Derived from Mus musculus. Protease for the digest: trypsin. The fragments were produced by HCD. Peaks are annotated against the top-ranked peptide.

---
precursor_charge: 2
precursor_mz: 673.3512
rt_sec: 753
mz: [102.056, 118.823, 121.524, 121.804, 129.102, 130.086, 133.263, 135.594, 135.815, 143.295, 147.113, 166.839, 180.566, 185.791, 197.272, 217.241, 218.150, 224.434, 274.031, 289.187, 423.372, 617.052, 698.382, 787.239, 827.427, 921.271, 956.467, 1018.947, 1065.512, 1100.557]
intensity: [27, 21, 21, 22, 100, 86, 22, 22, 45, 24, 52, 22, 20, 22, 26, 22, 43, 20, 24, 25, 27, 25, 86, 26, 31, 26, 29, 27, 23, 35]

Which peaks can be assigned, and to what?
147.113 -> y1; 218.150 -> y2; 289.187 -> y3; 698.382 -> b6; 827.427 -> b7; 956.467 -> b8; 129.102 -> y1-H2O; 130.086 -> y1-NH3; 102.056 -> immonium E

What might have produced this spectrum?
* LREALDEETAAK (confidence 99%)

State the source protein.
Rab GTPase-binding effector protein 2 (Rabep2, Q91WG2), residues 434 to 445.